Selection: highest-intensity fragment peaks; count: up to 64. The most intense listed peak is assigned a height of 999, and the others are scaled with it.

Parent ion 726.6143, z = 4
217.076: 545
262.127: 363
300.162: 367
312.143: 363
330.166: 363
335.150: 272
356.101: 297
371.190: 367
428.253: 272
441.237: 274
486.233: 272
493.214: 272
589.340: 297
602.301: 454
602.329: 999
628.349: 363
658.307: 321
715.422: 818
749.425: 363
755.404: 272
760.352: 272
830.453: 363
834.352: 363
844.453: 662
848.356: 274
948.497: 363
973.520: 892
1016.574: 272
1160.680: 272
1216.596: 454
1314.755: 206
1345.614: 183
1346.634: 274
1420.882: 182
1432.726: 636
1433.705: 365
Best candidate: SEANAVFDILAVLQSEDQEEIQEAVR, probability 60%
Explained peaks:
- 371.190: int(EIQ)
- 428.253: int(VLQS)
- 602.329: y5+
- 715.422: y6+
- 834.352: b8+
- 844.453: y7+
- 1216.596: y10+
- 1345.614: y11+

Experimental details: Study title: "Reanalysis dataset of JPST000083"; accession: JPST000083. The biological material was derived from Homo sapiens. Deep proteome profiling of a human induced pluripotent stem cell line by single-shot LC-MS/MS on a two-meter monolithic silica C18 capillary column without prefractionation. there are no experimental groups. Sample details: strain: 414C2 induced pluripotent stem cell line; material: cells. Cleavage enzyme: trypsin. Acquisition was done on TripleTOF 5600.